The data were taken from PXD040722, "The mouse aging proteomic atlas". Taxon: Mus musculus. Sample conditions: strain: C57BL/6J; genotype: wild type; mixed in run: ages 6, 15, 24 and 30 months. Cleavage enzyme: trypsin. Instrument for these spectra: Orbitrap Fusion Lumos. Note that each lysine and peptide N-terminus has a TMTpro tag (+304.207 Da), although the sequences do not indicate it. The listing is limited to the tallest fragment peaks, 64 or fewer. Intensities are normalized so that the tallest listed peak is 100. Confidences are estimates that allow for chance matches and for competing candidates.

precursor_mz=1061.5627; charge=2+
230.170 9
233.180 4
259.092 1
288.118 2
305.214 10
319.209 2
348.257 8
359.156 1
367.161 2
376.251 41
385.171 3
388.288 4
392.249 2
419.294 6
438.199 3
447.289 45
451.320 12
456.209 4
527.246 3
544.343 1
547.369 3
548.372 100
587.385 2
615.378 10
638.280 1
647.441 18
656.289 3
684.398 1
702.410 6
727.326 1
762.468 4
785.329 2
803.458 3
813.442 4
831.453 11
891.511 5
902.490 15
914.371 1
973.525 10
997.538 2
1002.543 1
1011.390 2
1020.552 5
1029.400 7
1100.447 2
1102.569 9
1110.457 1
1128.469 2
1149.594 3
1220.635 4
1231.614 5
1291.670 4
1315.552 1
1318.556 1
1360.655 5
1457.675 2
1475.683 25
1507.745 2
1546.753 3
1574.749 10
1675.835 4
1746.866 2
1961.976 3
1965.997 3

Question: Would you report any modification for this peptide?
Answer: Nope.

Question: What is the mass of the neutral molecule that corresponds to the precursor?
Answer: Subtract 1.00728 from the m/z and multiply the result by 2: 2121.111 Da.

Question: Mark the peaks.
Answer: 451.320 (y1+), 548.372 (y2+), 647.441 (y3+), 762.468 (y4+), 891.511 (y5+), 1020.552 (y6+), 1149.594 (y7+), 1220.635 (y8+), 1291.670 (y9+), 1507.745 (y11+), 1675.835 (y13+), 1746.866 (y14+), 376.251 (b1+), 447.289 (b2+), 544.343 (b3+), 615.378 (b4+), 702.410 (b5+), 831.453 (b6+), 902.490 (b7+), 973.525 (b8+), 1102.569 (b9+), 1231.614 (b10+), 1360.655 (b11+), 1475.683 (b12+), 1574.749 (b13+), 1002.543 (y6-H2O+), 684.398 (b5-H2O+), 813.442 (b6-H2O+), 1457.675 (b12-H2O+), 348.257 (a1+), 419.294 (a2+), 587.385 (a4+), 803.458 (a6+), 1546.753 (a13+), 259.092 (int. EE), 288.118 (int. ASE), 359.156 (int. ASEA), 385.171 (int. PASE), 456.209 (int. PASEA), 527.246 (int. PASEAA), 305.214 (cleaved tag)

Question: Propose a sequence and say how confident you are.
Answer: {"AAPASEAAEEEDVPK": "99%"}

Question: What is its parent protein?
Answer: Large ribosomal subunit protein bL12m (Mrpl12, Q9DB15), residues 112 to 126.

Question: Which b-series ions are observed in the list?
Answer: b1, b2, b3, b4, b5, b6, b7, b8, b9, b10, b11, b12 and b13.

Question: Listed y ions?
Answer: y1, y2, y3, y4, y5, y6, y7, y8, y9, y11, y13 and y14.